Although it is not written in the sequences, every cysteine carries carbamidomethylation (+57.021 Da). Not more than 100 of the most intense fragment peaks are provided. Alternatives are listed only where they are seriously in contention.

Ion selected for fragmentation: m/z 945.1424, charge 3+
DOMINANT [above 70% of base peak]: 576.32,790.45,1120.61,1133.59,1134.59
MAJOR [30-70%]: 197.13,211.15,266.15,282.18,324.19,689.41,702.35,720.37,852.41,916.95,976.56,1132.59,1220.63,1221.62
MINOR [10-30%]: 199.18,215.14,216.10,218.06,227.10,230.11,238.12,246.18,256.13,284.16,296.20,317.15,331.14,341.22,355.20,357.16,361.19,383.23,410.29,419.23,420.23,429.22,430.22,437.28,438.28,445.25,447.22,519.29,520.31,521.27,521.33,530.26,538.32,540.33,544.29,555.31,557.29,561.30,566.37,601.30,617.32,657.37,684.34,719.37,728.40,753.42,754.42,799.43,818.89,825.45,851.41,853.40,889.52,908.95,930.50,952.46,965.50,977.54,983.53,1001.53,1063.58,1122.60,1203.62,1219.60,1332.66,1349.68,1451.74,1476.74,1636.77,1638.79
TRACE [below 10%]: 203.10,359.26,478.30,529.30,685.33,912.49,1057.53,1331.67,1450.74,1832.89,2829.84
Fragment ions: 203.10 b2 | 246.18 y2 | 256.13 b3-H2O | 266.15 int PSV-H2O | 282.18 int PLA | 284.16 int PSV | 331.14 int LGC | 355.20 int APSV | 357.16 int PVC | 359.26 y3 | 445.25 int YPLA | 447.22 int PSVY | 478.30 int PLAPV | 519.29 y4 | 529.30 a6 | 557.29 b6 | 576.32 y5 | 657.37 int PSVYPL | 689.41 y6 | 702.35 b7-H2O | 790.45 y7 | 818.89 y16++ | 889.52 y8 | 912.49 b9-H2O | 916.95 y18++ | 930.50 b9 | 952.46 y19++ | 976.56 y9 | 983.53 b10-H2O | 1001.53 b10 | 1057.53 y21++ | 1063.58 y10 | 1120.61 y11 | 1476.74 y15 | 1636.77 y16 | 1832.89 y18
Peptide call: TTAPSVYPLAPVCGDTT(-h2o)GSSVTLGCLVK
Confidence: 0.40
Also possible: TTAPSVYPLAPVCGD(-h2o)TTGSSVTLGCLVK (confidence 0.30); TTAPSVYPLAPVCGDT(-h2o)TGSSVTLGCLVK (confidence 0.20)
Precursor neutral mass: 2832.405 Da

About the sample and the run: Proteins were subjected to digestion with trypsin. The fragmentation method was HCD, and the measurements were made on Q Exactive HF.